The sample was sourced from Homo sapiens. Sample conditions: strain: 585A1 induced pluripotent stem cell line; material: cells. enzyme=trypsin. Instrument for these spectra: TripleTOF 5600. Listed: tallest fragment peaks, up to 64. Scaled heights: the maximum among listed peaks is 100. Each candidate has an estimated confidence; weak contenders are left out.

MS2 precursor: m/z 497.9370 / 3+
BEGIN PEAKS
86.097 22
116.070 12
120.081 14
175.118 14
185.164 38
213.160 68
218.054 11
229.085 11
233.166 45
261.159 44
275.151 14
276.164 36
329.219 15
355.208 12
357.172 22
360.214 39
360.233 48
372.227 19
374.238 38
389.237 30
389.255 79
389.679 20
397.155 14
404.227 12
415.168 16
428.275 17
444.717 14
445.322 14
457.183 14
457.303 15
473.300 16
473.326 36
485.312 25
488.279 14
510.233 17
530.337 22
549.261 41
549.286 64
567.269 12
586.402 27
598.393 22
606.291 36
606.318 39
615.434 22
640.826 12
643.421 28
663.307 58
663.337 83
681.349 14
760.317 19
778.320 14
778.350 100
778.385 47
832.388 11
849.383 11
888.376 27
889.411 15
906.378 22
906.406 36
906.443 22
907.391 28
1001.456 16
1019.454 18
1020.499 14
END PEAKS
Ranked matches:
* VLFLLGADGGC[Carbamidomethyl]ITR (very strong)
Matched intensity: 45%
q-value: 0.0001
Source protein: NADH-ubiquinone oxidoreductase 75 kDa subunit, mitochondrial (NDUFS1, P28331)
Stretches of unproven order: V1-L2
Labelled peaks: 86.097 is imm. L/I, 120.081 is imm. F, 175.118 is y1, 185.164 is a2, 213.160 is b2, 233.166 is internal LF-CO, 261.159 is internal LF, 276.164 is y2, 360.233 is b3, 372.227 is y3-NH3, 389.255 is y3, 389.679 is y7^2+, 549.286 is y4, 586.402 is b5, 643.421 is b6, 663.337 is y6, 778.350 is y7, 849.383 is y8, 906.406 is y9